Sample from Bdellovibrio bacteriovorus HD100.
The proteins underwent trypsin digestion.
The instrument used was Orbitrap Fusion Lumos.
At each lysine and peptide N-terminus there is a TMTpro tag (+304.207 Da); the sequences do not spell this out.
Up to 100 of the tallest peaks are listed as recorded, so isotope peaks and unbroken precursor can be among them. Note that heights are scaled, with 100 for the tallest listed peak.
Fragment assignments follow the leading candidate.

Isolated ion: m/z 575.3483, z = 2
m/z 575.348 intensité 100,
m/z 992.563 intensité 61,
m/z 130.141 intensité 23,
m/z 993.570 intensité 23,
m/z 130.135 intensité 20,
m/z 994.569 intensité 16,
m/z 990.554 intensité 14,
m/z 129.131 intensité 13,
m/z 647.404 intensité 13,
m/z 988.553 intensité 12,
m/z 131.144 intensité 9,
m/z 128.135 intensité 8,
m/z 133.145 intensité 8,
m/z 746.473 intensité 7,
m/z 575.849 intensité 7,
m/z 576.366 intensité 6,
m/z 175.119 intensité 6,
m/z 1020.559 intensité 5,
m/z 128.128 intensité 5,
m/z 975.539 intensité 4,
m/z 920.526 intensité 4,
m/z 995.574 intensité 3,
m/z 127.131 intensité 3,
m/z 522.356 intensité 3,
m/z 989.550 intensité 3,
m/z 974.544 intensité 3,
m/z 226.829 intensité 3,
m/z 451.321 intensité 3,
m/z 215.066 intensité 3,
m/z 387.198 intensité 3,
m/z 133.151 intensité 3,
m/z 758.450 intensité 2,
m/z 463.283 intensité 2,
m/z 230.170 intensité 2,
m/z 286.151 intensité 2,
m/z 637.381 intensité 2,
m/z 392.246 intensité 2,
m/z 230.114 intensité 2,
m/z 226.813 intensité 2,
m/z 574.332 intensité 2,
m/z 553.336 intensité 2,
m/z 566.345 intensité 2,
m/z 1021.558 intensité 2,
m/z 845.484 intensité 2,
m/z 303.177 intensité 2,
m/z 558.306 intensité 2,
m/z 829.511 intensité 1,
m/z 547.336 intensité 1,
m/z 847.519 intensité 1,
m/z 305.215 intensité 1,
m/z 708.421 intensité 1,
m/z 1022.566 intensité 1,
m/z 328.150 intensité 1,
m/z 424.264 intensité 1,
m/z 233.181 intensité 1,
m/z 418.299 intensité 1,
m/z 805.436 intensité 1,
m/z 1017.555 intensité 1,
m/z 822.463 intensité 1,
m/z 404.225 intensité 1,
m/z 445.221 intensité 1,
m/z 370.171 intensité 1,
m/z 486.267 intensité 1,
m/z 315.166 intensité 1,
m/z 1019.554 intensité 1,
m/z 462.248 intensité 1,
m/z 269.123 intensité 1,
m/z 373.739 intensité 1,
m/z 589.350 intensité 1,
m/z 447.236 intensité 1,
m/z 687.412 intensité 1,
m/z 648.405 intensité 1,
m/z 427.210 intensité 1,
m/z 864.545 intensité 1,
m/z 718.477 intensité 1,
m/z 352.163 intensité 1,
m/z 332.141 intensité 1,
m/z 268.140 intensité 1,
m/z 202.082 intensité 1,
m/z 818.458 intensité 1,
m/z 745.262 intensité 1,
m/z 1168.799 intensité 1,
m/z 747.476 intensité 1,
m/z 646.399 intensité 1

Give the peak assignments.
175.12 y1 +R, 303.18 y2 +Q, 404.23 y3 +T, 687.41 y6 +LAV, 758.45 y7 +A, 392.25 b1 +S, 463.28 b2 +A, 647.40 b4 +LA, 746.47 b5 +V, 847.52 b6 +T, 286.15 y2-NH3, 387.20 y3-NH3, 486.27 y4-NH3, 829.51 b6-H2O, 718.48 a5, 566.35 p-H2O^2, 575.35 p^2, 305.22 whole tag, 127.13 tag reporter, 128.13 tag reporter, 128.14 tag reporter, 129.13 tag reporter, 130.14 tag reporter, 130.14 tag reporter, 131.14 tag reporter, 133.15 tag reporter, 133.15 tag reporter, 575.85 p^2 iso1, 648.41 b4 iso1, 747.48 b5 iso1

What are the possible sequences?
1) SALAVTQR (99%)

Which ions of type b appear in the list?
b1, b2, b4, b5 and b6.

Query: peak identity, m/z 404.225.
m/z 404.225 represents y3, namely the last 3 residues (TQR), charge 1+.